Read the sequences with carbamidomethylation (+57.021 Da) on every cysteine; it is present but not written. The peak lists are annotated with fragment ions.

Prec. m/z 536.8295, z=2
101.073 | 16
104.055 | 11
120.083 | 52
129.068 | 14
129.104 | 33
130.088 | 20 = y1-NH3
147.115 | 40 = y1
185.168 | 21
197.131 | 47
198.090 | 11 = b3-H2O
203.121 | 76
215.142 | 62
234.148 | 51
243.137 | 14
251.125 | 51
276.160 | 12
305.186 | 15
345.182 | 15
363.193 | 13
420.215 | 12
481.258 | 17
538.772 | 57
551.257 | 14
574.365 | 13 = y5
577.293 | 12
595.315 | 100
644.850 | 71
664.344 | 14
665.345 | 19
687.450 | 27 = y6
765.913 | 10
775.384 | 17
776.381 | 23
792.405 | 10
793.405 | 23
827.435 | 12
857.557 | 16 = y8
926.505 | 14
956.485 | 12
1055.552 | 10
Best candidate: GSAGLIQTVVK
Estimated confidence: fairly confident, 90%
Alternatives: -
Monoisotopic mass: 1071.6288 Da; Mass error: +14.6 ppm; Share of listed intensity explained: 12%; Backbone bonds with an ion: 4 of 10; Protein match: Gamma-glutamyl phosphate reductase (proA, A0A2X0QBY5); Residues: 203-213; Neutral mass: 1071.644 Da

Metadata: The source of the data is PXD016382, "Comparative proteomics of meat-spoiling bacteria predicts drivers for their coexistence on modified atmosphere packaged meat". Sample conditions: material: bacterial cells; medium: meat simulation medium; time: exponential growth phase. The proteins were cleaved with trypsin. Fragmentation by HCD; spectra measured on Q Exactive HF-X.